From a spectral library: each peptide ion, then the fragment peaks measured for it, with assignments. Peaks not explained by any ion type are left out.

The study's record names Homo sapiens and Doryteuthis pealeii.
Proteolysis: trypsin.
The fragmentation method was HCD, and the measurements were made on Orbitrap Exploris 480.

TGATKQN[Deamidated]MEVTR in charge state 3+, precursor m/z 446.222
```
141.066: 14 b2-H2O
158.092: 17 y1-NH3
159.076: 100 b2
175.119: 91 y1
201.123: 15 VT internal
212.139: 17 TK-H2O internal
230.114: 13 b3
230.150: 42 TK internal
257.161: 8 KQ internal
259.140: 16 y2-NH3
276.166: 39 y2
358.209: 12 y3-NH3
375.235: 45 y3
473.236: 8 TKQN[Deamidated] internal
486.270: 10 y4-H2O
503.230: 13 KQN[Deamidated]M internal
503.753: 19 y8 2+
504.278: 70 y4
554.276: 11 y9 2+
554.777: 11 y9 2+ 13C
589.796: 8 y10 2+
618.306: 24 y11 2+
635.318: 95 y5
750.344: 98 y6
860.395: 18 y7-H2O
861.375: 32 y7-NH3
878.403: 92 y7
1006.496: 10 y8
```
P(correct): 0.99